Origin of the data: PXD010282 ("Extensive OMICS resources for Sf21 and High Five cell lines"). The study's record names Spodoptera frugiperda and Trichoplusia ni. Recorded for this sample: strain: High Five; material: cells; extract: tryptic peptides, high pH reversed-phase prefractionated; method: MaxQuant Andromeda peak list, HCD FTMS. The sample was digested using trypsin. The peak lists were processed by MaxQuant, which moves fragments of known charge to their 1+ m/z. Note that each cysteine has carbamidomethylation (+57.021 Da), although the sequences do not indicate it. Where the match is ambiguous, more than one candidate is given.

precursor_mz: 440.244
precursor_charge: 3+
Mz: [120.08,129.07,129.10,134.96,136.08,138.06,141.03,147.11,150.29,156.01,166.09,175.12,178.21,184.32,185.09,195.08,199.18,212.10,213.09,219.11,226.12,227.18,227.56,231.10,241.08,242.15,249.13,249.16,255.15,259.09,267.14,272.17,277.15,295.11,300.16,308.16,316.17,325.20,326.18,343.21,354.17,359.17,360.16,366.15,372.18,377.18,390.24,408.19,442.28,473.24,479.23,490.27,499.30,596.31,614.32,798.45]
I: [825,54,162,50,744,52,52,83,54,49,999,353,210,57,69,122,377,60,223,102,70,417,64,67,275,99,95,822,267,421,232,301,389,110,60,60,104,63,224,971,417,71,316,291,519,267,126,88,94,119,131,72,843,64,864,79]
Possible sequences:
1. LLYMAIDGVAPR	99%
Modifications: none; Calculated monoisotopic mass: 1317.7115 Da; Measured neutral mass: 1317.710 Da
Identified fragments: 136.08 -> imm Y, 175.12 -> y1, 199.18 -> a2, 227.18 -> b2, 249.16 -> int(LY-CO), 255.15 -> y2-NH3, 272.17 -> y2, 277.15 -> int(LY), 295.11 -> int(YM), 316.17 -> int(MAI), 325.20 -> y3-H2O, 343.21 -> y3, 366.15 -> int(YMA), 390.24 -> b3, 408.19 -> int(LYM), 442.28 -> y4, 479.23 -> int(LYMA), 499.30 -> y5, 596.31 -> y6-H2O, 614.32 -> y6, 798.45 -> y8